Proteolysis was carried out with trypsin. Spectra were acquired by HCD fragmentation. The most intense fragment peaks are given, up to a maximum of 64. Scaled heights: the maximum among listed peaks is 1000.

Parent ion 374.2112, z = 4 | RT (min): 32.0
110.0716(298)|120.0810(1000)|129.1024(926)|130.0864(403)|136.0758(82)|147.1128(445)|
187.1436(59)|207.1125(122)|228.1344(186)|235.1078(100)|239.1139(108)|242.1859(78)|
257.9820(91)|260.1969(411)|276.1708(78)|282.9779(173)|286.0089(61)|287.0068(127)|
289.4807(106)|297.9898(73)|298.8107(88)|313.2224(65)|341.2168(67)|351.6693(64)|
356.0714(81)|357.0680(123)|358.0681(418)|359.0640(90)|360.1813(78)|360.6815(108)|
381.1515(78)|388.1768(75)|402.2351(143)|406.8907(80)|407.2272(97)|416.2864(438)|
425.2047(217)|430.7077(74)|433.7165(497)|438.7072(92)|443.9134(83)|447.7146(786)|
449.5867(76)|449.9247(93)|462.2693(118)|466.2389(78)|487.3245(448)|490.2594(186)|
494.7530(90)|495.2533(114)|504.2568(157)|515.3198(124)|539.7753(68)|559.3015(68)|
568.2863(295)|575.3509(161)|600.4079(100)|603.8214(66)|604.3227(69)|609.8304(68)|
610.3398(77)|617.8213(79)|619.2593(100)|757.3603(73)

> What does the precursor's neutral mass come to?
Neutral mass = 4 × (m/z − 1.00728) = 1492.816 Da.

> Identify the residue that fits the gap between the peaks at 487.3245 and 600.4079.
The spacing of 113.0834 matches leucine or isoleucine (L/I), whose residue mass is 113.0841.

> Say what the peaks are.
y1 147.1128, y2 260.1969, y4 416.2864, y5 487.3245, y6 600.4079, y11++ 609.8304, y11+++ 406.8907, y12+++ 449.5867, b2 276.1708, b6 757.3603, b7++ 447.7146, b7+++ 298.8107, b8++ 504.2568, b9++ 539.7753, b10++ 568.2863, b11++ 617.8213, y1-H2O 129.1024, y1-NH3 130.0864, y2-H2O 242.1859, b7-H2O++ 438.7072, b8-H2O++ 495.2533, internal-AGV 228.1344, internal-TH 239.1139, internal-LAGV 341.2168, internal-HNE 381.1515, immonium H 110.0716, immonium F 120.0810, y11+++ isotope 407.2272, y12+++ isotope 449.9247

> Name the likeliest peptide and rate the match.
FKTHNEHLAGVLK (firm)